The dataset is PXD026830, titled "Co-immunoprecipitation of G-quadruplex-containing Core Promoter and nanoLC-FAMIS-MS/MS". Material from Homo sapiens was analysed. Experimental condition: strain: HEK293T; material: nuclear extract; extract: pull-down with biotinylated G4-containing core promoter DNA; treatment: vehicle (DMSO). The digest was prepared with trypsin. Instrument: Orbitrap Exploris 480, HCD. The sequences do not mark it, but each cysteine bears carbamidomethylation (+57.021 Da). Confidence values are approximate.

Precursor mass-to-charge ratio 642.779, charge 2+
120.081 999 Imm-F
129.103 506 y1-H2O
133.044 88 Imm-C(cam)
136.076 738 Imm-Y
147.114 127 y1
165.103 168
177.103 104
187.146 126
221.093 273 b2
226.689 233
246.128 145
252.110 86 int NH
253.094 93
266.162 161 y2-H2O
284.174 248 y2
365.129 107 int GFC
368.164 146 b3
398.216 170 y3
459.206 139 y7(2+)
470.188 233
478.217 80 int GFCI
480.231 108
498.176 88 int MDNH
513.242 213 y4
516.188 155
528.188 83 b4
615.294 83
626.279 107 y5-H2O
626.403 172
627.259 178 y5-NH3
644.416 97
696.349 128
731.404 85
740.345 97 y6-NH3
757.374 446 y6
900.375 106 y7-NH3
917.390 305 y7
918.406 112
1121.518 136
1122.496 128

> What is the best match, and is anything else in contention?
YGFCIMDNHK
Conf.: confident

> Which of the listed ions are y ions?
y1, y2, y3, y4, y6 and y7.

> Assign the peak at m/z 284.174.
m/z 284.174 represents y2, namely the last 2 residues (HK), charge 1+.

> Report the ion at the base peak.
The peak at m/z 120.081 belongs to Imm-F, i.e. the immonium ion of phenylalanine.

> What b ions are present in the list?
b2, b3 and b4.